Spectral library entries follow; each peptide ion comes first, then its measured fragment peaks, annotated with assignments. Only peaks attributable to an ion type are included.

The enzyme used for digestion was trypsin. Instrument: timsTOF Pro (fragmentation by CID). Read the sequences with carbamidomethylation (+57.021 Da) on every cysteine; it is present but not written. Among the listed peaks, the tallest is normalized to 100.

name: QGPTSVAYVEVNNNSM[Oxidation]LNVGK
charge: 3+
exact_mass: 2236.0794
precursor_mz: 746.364
ms2:
  2033.946: 30  # b19
  2015.926: 22  # b19-H2O
  1560.728: 32  # b15
  1205.589: 14  # y11
  1131.562: 26  # b11
  1106.522: 81  # y10
  1089.500: 46  # y10-NH3
  1032.497: 76  # b10
  1014.479: 15  # b10-H2O
  992.484: 47  # y9
  903.452: 100  # b9
  886.428: 32  # b9-NH3
  885.444: 18  # b9-H2O
  883.939: 12  # y16^2
  878.441: 62  # y8
  861.403: 13  # y8-NH3
  804.384: 97  # b8
  786.366: 58  # b8-H2O
  764.396: 50  # y7
  677.369: 14  # y6
  641.325: 49  # b7
  624.298: 66  # b7-NH3
  623.312: 17  # b7-H2O
  570.292: 26  # b6
  417.241: 56  # y4
Estimated confidence: 0.99